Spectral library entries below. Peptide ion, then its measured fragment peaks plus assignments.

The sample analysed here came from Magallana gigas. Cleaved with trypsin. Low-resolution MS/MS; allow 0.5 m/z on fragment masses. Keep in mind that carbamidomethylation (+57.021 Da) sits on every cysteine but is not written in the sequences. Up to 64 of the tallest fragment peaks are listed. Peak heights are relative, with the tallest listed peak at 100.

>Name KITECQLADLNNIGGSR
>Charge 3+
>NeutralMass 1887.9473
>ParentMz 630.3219
1060.5; I=7 b9 iso1
1059.4; I=11 b9
945.5; I=16 y9
944.5; I=10 b8
873.4; I=14 b7
859.4; I=9
838.7; I=8
837.7; I=13
836.5; I=9
831.6; I=11 y8 iso1
830.6; I=34 y8
816.4; I=9
814.7; I=7 b15++
786.5; I=9
772.5; I=10
758.5; I=25
757.6; I=100 b13++
749.5; I=20
748.7; I=27
745.5; I=8
740.1; I=10
718.3; I=18 y7 iso1
717.4; I=35 y7
714.2; I=8
710.6; I=8
709.7; I=11 y13++
701.5; I=23
700.7; I=31 b12++ or y13-H2O++
696.4; I=10
692.6; I=11
621.9; I=35
621.0; I=36
619.3; I=41
618.4; I=31
615.5; I=8
613.4; I=26
612.5; I=20
606.3; I=8
604.3; I=55
603.4; I=26 y6
597.0; I=9
596.1; I=9
588.0; I=8
587.0; I=45 b10++
583.4; I=8
577.9; I=8 b10-H2O++
572.9; I=12
562.3; I=8
561.5; I=12
536.9; I=8
530.9; I=11
530.0; I=27
528.0; I=16
500.3; I=8
499.3; I=22
489.3; I=19 y5
482.2; I=22
473.5; I=12
472.7; I=16
437.4; I=8 b7++
416.1; I=8 y8++
377.3; I=10 y4 iso1
376.3; I=74 y4
358.4; I=8 y4-H2O
Assignment confidence: very high

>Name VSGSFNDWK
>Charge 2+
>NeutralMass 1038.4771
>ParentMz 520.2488
941.5; I=10 y8 iso1
940.4; I=27 y8
882.5; I=5
854.4; I=34 y7 iso1
853.4; I=85 y7
813.3; I=4
812.4; I=18
811.4; I=33
810.4; I=23
809.4; I=9
796.4; I=7 y6
767.5; I=7
741.4; I=4
740.3; I=5
735.3; I=4
710.4; I=6 y5 iso1
709.3; I=13 y5
708.3; I=9 b7 iso1
707.3; I=31 b7
695.4; I=5
694.5; I=5
690.4; I=4
689.3; I=6 b7-H2O
654.3; I=6
575.3; I=3
574.3; I=4 b6-H2O
563.5; I=4
562.2; I=9 y4
513.5; I=11
512.5; I=7
511.4; I=100 prec-H2O++
510.6; I=26
509.2; I=4
508.4; I=9
507.7; I=11
504.1; I=8
503.0; I=20
502.1; I=9
498.4; I=6
497.6; I=5
494.2; I=16
485.2; I=5
478.4; I=7 b5
475.5; I=4
471.3; I=6
470.7; I=12 y8++
469.4; I=5
461.9; I=5
448.3; I=4 y3
442.3; I=11
441.6; I=26
427.4; I=7
334.3; I=5
333.3; I=30 y2
331.3; I=3 b4
298.3; I=4
272.2; I=3
229.2; I=4
228.3; I=5
227.2; I=8
201.1; I=5
199.2; I=5
187.1; I=15 b2
159.1; I=6
Assignment confidence: high

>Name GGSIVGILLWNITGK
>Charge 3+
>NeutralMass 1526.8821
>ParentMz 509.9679
832.5; I=8 y7 iso1
831.4; I=17 y7
810.5; I=9 b9
792.6; I=12
719.4; I=41 y6 iso1
718.4; I=89 y6
707.6; I=8 y13++
697.4; I=23 b8
682.5; I=7 b14-H2O++
680.5; I=10
679.4; I=36
663.1; I=22 b13++
654.2; I=35
648.4; I=12
612.5; I=12 b12++
607.6; I=50 y11++
603.6; I=10
585.5; I=12 b7 iso1
584.3; I=30 b7
567.4; I=9 b7-H2O iso1
566.3; I=22 b7-H2O
557.9; I=37 y10++
554.7; I=7
547.1; I=11
533.4; I=9 y5 iso1
532.3; I=41 y5
529.6; I=7 y9++
501.3; I=10
500.5; I=15
498.3; I=63
494.1; I=13
493.2; I=14
492.2; I=52
491.1; I=28
490.0; I=32 b10-H2O++
483.4; I=9
482.4; I=21
481.3; I=15
475.4; I=8
474.2; I=9
472.9; I=100 y8++
466.3; I=19
465.3; I=7
464.4; I=7
418.3; I=18 y4
416.4; I=54 y7++
414.3; I=15 b5
405.9; I=20 b9++
397.3; I=31
396.6; I=58
395.2; I=9
383.6; I=9
382.5; I=8
360.4; I=8
359.6; I=23
351.4; I=10
349.3; I=7 b8++
340.5; I=15
305.3; I=15 y3
297.2; I=7 b4-H2O
269.3; I=8
234.1; I=12
216.2; I=10
204.2; I=13 y2
Assignment confidence: very high